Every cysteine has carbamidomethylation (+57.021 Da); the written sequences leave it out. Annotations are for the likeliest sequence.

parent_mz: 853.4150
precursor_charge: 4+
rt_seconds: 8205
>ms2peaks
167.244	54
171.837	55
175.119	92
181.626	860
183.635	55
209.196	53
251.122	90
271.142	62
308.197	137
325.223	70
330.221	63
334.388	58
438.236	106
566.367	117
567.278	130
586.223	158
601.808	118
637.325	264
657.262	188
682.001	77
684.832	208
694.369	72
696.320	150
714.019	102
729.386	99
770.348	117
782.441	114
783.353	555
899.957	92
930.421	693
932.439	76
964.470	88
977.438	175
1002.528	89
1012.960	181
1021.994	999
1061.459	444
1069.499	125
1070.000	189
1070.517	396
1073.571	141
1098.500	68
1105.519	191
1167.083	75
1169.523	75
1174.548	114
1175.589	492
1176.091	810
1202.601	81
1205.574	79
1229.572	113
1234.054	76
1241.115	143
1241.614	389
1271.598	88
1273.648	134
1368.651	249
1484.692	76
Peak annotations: y3 at 438.236; y4 at 567.278; y5 at 696.320; y6 at 783.353; y7 at 930.421; y8 at 1061.459; y9 at 1174.548; y10 at 1271.598; y11 at 1368.651; y11^2+ at 684.832; y16^2+ at 977.438; y17^2+ at 1012.960; y18^2+ at 1069.499; b3 at 325.223; b5 at 566.367; b7 at 782.441; b9 at 1002.528; b10 at 1073.571; b11 at 1202.601; b11^2+ at 601.808; b12 at 1273.648; b12^2+ at 637.325; b14^2+ at 729.386; b17^2+ at 899.957; b19^2+ at 1021.994; b20^2+ at 1070.517; b20^3+ at 714.019; b22^2+ at 1175.589; b23^2+ at 1241.115; b3-17 at 308.197; b22-17^2+ at 1167.083; y18^2+ iso1 at 1070.000; b22^2+ iso1 at 1176.091; b23^2+ iso1 at 1241.614
Best candidate: KPVIQSEYGAEAIAGFHEDPPLMFSEEYQK
ID confidence: near certain
Mass error: +3.9 ppm | Share of listed intensity explained: 74% | Bonds covered: 19 of 29 | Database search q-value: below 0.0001 | Residues whose order the peaks leave open: K1-V3, I4-Q5, S6-E7, Y8-G9, G15-H17, E18-D19, Y28-K30

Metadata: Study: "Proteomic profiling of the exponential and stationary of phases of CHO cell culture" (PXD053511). The sample was taken from Cricetulus griseus. The protease used was trypsin. Setup: Orbitrap Eclipse, HCD.